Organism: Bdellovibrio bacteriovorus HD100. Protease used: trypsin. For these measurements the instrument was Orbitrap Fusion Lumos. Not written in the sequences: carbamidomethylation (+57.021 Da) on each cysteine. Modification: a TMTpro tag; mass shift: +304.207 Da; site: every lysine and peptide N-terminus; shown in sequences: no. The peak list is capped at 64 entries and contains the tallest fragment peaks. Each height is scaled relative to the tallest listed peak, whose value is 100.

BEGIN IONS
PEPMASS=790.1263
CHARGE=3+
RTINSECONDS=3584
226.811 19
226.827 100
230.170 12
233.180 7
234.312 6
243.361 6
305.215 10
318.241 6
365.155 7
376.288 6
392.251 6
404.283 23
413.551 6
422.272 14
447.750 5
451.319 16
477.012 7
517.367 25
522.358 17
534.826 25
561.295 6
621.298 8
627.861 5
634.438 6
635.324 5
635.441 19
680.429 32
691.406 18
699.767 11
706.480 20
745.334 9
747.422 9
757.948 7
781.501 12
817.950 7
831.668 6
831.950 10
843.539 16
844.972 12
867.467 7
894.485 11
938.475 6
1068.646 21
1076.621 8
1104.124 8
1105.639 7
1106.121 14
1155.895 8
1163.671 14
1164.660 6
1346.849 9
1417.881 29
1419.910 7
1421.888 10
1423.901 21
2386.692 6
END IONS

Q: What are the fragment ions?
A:
y1 +K 451.319
y2 +A 522.358
y3 +L 635.441
y4 +A 706.480
y5 +H 843.539
y5 2+ 422.272
y7 +PQ 1068.646
y7 2+ 534.826
y13 2+ 844.972
b1 +V 404.283
b2 +I 517.367
b3 +Y 680.429
b7 1076.621
b8 +S 1163.671
b12 2+ 831.950
b13 2+ +A 867.467
a1 376.288
internal-PGLESH 621.298
tag ion 305.215

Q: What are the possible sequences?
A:
1. VIYPGLESHPQHALAK (prob. 99%)

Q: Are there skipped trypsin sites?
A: Zero.

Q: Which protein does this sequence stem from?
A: Cystathionine gamma-lyase (metB, Q6MGX4), residues 279 to 294.

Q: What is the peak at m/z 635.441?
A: m/z 635.441 is labelled y3, which refers to the last 3 residues (LAK), charge 1+.

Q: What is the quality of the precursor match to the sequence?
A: The calculated m/z comes out at 790.1259, for an error of +0.5 ppm.